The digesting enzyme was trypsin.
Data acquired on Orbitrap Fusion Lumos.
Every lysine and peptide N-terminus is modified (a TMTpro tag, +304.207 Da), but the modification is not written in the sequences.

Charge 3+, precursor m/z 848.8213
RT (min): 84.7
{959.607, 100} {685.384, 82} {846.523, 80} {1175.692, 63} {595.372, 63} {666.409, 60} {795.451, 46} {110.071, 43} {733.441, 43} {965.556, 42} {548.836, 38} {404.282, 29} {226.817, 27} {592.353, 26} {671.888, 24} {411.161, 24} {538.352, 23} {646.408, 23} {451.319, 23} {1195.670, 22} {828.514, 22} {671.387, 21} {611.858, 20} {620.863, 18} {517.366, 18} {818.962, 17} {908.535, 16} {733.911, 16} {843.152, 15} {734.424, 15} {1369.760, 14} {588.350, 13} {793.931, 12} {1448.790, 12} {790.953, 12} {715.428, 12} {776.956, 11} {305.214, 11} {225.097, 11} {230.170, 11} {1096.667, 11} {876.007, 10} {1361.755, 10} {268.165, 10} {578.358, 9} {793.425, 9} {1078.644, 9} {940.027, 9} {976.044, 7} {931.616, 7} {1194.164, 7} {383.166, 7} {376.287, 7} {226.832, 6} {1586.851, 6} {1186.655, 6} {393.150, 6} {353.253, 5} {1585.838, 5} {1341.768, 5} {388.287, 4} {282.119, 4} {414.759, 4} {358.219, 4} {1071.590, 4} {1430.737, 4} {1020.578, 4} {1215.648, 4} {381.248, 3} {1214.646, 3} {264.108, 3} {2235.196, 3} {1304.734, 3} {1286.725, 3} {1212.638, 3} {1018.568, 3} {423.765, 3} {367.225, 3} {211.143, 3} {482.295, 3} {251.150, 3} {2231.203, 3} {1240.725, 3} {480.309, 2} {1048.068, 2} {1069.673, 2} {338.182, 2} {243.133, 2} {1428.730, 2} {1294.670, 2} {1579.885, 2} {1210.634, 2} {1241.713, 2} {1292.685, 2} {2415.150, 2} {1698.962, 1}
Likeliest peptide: VIESLIHSGEPLGLEAGSK
Confidence: 99%
Modified residues: only the fixed ones | Molecular formula: C101[13C]14H192N24[15N]4O35 | Precursor mass error: -1.4 ppm | Bonds covered: 18 of 18 | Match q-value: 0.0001 | Observed mass: 2543.442 Da | Order not fixed by the main ion series: none
Assigned peaks:
mz,ion
451.319,y(1) +K
538.352,y(2) +S
595.372,y(3) +G
666.409,y(4) +A
795.451,y(5) +E
908.535,y(6) +L
965.556,y(7) +G
1078.644,y(8) +L
1175.692,y(9) +P
588.350,y(9) 2+
1304.734,y(10) +E
1361.755,y(11) +G
1448.790,y(12) +S
1585.838,y(13) +H
793.425,y(13) 2+
404.282,b(1) +V
517.366,b(2) +I
646.408,b(3) +E
733.441,b(4) +S
846.523,b(5) +L
959.607,b(6) +I
1096.667,b(7) +H
548.836,b(7) 2+
592.353,b(8) 2+ +S
1240.725,b(9) +G
620.863,b(9) 2+
1369.760,b(10) +E
685.384,b(10) 2+
733.911,b(11) 2+ +P
1579.885,b(12) +L
818.962,b(13) 2+ +G
940.027,b(15) 2+ +LE
1286.725,y(10)-H2O
715.428,b(4)-H2O
828.514,b(5)-H2O
611.858,b(9)-H2O 2+
376.287,a(1)
931.616,a(6)
1341.768,a(10)
843.152,prec-NH3 3+
211.143,int(PL)
225.097,int(HS)
243.133,int(IE)
251.150,int(IH)
264.108,int(HSG-H2O)
268.165,int(PLG)
282.119,int(HSG)
338.182,int(IHS)
381.248,int(PLGL)
411.161,int(HSGE)
110.071,imm. H
305.214,cleaved tag
793.931,y(13) 2+ M+1
1586.851,y(13) M+1